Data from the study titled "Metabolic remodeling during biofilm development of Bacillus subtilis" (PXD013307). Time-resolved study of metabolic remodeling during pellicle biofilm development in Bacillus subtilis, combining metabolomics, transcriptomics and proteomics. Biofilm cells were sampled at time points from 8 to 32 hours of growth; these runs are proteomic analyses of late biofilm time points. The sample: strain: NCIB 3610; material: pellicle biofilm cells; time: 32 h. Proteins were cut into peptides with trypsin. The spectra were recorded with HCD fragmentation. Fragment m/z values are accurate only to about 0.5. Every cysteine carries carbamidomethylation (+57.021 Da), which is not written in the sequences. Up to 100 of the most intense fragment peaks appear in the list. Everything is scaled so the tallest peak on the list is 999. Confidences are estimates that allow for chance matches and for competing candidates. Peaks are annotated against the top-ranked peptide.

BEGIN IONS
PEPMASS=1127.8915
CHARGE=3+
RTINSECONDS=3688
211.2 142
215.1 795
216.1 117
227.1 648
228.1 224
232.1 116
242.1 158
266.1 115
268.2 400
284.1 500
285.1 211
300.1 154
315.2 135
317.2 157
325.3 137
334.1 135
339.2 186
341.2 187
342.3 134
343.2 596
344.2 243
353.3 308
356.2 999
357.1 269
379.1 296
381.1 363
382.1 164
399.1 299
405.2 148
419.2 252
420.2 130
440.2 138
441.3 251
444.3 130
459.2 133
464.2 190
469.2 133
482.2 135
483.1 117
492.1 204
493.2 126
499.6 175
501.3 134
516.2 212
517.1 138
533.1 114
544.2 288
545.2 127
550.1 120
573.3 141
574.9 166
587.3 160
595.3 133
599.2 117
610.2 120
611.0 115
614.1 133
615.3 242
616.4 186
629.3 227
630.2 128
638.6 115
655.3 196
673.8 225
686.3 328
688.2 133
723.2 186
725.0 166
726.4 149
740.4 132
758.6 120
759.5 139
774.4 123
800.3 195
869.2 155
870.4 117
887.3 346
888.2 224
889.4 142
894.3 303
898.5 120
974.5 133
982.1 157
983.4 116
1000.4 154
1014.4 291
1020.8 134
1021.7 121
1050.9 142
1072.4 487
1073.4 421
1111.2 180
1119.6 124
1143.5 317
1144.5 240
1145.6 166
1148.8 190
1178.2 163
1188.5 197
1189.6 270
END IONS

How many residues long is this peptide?
Peptide length = 31 residues.

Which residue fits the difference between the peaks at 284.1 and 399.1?
The gap is 115.0, which matches aspartate (D), residue mass 115.0.

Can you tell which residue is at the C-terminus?
K = lysine.

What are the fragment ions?
284.1 [y2], 399.1 [y3], 629.3 [y5], 887.3 [y7], 1072.4 [y9], 1143.5 [y10], 215.1 [b2], 343.2 [b3], 440.2 [b4], 266.1 [y2-H2O], 381.1 [y3-H2O], 315.2 [a3 or y5++], 888.2 [y7 isotope], 1073.4 [y9 isotope], 1144.5 [y10 isotope]

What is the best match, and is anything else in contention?
* TLQPLGLYAANSIFVGDYLTTAGQEETEDHK - 99%

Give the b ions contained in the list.
b2, b3 and b4.

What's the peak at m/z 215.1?
You are looking at b2 at m/z 215.1, which corresponds to the first 2 residues (TL), charge 1+.

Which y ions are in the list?
y2, y3, y5, y7, y9 and y10.